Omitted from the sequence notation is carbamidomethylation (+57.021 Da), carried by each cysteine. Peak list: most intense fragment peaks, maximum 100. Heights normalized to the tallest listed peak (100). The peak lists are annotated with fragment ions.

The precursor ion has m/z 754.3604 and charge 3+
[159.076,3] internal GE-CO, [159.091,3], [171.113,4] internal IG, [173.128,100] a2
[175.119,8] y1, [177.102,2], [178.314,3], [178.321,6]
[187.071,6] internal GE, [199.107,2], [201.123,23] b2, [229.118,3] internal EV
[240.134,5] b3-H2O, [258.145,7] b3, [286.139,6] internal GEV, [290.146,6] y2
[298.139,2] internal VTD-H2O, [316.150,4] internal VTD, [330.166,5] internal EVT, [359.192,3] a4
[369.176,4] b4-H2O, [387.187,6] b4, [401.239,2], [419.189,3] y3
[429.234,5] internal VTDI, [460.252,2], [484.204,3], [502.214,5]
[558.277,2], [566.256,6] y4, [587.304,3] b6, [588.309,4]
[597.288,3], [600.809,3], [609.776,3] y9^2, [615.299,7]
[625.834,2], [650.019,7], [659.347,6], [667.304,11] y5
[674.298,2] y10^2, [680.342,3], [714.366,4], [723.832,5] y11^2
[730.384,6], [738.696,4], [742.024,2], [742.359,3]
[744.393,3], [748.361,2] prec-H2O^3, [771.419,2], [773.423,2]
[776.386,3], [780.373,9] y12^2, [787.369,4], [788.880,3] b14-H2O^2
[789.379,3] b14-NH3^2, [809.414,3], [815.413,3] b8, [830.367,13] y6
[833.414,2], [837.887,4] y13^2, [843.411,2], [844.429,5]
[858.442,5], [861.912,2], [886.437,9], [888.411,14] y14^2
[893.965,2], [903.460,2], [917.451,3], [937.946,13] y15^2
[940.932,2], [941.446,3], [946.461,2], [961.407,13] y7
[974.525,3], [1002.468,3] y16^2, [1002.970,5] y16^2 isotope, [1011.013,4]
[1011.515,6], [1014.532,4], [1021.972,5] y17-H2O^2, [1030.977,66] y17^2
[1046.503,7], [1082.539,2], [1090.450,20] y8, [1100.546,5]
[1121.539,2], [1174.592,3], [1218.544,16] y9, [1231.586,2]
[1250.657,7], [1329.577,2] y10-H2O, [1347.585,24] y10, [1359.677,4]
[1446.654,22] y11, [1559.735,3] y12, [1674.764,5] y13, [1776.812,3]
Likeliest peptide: SIGEVTDIVEKEMYTFEDR (prob. 0.99)
Modified residues: none | Formula: C98H153N23O36S | Error: +1.1 ppm | Explained intensity: 71% | Backbone bonds with an ion: 17 of 18 | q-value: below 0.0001 | Measured neutral mass: 2260.059 Da | Residues whose order the peaks leave open: S1-I2

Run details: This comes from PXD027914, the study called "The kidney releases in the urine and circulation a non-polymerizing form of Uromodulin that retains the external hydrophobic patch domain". Conditions of this sample: organism: Homo sapiens; method: Orbitrap Fusion Lumos, trypsin digest, EThcD. Digested with trypsin. Fragmentation mode: HCD.